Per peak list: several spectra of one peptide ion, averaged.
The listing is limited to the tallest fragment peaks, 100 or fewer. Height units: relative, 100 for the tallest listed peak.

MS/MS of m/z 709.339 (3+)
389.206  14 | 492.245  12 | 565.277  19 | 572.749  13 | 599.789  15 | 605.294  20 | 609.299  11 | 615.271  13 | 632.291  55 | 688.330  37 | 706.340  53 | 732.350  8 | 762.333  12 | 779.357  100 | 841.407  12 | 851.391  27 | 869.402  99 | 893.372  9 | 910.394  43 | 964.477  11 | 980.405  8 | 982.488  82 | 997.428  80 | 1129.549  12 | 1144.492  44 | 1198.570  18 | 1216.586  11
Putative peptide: HPGAIETYLFSMFNENQK (confidence 99%)
Formula: C96H140N24O29S | Theoretical neutral mass: 2124.9939 Da | Share of listed intensity explained: 95% | Order taken from the database: H1-E6, N14-E15, N16-K18
Fragment annotation: 389.206 = y(3) | 565.277 = b(10)^2 | 572.749 = y(9)^2 | 599.789 = b(11)-H2O^2 | 605.294 = b(6) | 632.291 = y(5) | 688.330 = b(7)-H2O | 706.340 = b(7) | 762.333 = y(6)-NH3 | 779.357 = y(6) | 841.407 = a(8) | 851.391 = b(8)-H2O | 869.402 = b(8) | 893.372 = y(7)-NH3 | 910.394 = y(7) | 964.477 = b(9)-H2O | 980.405 = y(8)-NH3 | 982.488 = b(9) | 997.428 = y(8) | 1129.549 = b(10) | 1144.492 = y(9) | 1198.570 = b(11)-H2O | 1216.586 = b(11)

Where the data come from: Sample organism: Zea mays. Note that fragmentation was by CID.